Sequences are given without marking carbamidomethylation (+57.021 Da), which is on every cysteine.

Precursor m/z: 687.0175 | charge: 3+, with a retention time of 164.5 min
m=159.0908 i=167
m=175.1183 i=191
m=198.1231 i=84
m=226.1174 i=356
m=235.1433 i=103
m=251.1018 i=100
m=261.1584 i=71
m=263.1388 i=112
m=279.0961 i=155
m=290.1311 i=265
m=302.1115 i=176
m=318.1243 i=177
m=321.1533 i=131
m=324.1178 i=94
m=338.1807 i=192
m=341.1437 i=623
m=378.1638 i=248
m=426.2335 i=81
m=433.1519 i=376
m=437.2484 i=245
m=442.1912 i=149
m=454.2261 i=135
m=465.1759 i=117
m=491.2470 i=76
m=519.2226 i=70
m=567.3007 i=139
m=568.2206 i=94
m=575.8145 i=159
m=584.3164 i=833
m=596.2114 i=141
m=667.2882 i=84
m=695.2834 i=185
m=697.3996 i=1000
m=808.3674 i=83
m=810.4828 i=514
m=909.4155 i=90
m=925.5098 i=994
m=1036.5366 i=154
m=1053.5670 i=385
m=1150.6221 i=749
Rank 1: MWDYVLTPQDILFVYR - 0.99
Calculated mass: 2058.0285 Da
Matched intensity: 96%
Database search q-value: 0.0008
Observed mass: 2058.031 Da
Termini: one end was not made by the enzyme
Order not fixed by the main ion series: M1-W2
Annotation: {"697.3996": "y5", "925.5098": "y7", "584.3164": "y4", "1150.6221": "y9", "341.1437": "PQD internal", "810.4828": "y6", "1053.5670": "y8", "433.1519": "b3", "226.1174": "PQ internal", "290.1311": "a2", "378.1638": "DYV internal", "437.2484": "y3", "338.1807": "y2", "175.1183": "y1", "695.2834": "b5", "318.1243": "b2", "302.1115": "WD internal", "159.0908": "imm. W", "575.8145": "y9^2+", "279.0961": "DY internal", "1036.5366": "y8-NH3", "442.1912": "TPQD internal", "596.2114": "b4", "454.2261": "PQDI internal", "321.1533": "y2-NH3", "465.1759": "WDY internal", "263.1388": "YV internal", "235.1433": "YV-CO internal", "251.1018": "DY-CO internal", "568.2206": "a4", "909.4155": "b7", "667.2882": "a5", "198.1231": "PQ-CO internal", "808.3674": "b6", "491.2470": "DYVL internal", "261.1584": "LF internal"}

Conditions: Enzyme used for proteolysis: trypsin. Tandem mass spectra were obtained on Q Exactive Plus.